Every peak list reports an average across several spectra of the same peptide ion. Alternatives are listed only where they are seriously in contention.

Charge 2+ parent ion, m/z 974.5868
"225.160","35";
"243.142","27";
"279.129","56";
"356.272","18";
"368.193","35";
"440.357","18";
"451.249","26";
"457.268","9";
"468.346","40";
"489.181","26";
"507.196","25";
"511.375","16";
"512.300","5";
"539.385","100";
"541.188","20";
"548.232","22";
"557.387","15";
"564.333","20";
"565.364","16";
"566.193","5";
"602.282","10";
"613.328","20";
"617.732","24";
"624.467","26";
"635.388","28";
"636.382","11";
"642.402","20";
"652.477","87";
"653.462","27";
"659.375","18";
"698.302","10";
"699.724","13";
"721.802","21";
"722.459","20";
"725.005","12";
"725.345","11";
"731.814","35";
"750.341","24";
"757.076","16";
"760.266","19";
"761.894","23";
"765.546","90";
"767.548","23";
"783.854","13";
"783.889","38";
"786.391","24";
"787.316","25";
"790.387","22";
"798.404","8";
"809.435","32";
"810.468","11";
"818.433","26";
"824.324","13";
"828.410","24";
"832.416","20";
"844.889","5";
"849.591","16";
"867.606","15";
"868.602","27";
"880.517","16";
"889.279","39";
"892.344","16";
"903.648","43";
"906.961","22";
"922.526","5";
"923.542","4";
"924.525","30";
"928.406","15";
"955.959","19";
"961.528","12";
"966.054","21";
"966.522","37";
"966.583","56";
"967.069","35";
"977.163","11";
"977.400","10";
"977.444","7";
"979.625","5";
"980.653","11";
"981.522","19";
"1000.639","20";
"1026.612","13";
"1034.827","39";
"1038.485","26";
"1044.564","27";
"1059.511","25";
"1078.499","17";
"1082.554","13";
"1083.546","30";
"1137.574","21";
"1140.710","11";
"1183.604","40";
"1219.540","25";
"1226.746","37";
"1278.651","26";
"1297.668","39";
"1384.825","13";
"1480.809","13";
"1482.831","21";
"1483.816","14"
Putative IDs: {"KLILALLTC(cam)LSSALLYR": 0.99}
PTMs: carbamidomethylation on C9
Theoretical neutral mass: 1947.1591 Da
Bonds covered: 11 of 16
Matched peaks: 539.385: b5, 765.546: b7, 652.477: b6, 468.346: b4, 1183.604: y10, 1226.746: b11, 225.160: b2-NH3, 809.435: y7, 635.388: y5, 624.467: a6, 451.249: y3, 1278.651: y11-H2O, 966.054: precursor-NH3^2+, 564.333: y4, 440.357: a4, 849.591: b8-NH3, 1082.554: y9, 1026.612: b9, 1384.825: b13, 1480.809: y13, 636.382: y5 M+1, 922.526: y8, 923.542: y8 M+1

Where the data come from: The sample was prepared from Zea mays. These are CID spectra.